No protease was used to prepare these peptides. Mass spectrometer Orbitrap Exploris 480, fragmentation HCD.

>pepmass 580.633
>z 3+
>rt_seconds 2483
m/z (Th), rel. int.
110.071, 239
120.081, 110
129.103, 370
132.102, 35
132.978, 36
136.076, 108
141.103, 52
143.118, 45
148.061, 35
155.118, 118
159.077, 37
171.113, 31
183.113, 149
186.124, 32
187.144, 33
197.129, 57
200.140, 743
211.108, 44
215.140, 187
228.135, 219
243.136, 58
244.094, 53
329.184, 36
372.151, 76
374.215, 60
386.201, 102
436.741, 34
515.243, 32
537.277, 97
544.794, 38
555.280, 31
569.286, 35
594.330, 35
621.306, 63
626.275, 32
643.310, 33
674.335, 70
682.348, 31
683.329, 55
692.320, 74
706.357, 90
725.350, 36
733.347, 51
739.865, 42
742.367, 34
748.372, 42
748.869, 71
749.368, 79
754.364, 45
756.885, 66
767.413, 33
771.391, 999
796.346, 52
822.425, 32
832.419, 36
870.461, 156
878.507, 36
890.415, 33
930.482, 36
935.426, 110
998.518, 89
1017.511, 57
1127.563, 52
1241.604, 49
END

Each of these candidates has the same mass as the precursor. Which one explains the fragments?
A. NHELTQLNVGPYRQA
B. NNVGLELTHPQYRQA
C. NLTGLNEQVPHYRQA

Choice C, NLTGLNEQVPHYRQA.

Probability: 99%
Assignments: 374.215 [y3] | 537.277 [y4] | 674.335 [y5] | 771.391 [y6] | 870.461 [y7] | 998.518 [y8] | 1127.563 [y9] | 1241.604 [y10] | 621.306 [y10 2+] | 706.357 [y12 2+] | 756.885 [y13 2+] | 228.135 [b2] | 329.184 [b3] | 386.201 [b4] | 742.367 [b7] | 754.364 [y6-NH3] | 555.280 [y9-H2O 2+] | 748.372 [y13-NH3 2+] | 211.108 [b2-NH3] | 725.350 [b7-NH3] | 200.140 [a2] | 143.118 [int GL-CO] | 159.077 [int TG] | 171.113 [int GL] | 187.144 [int LT-CO] | 197.129 [int VP] | 215.140 [int LT] | 244.094 [int NE] | 372.151 [int NEQ] | 682.348 [int PHYRQ] | 110.071 [imm. H] | 136.076 [imm. Y] | 748.869 [y13-NH3 2+ isotope] | 749.368 [y13-NH3 2+ 2nd isotope]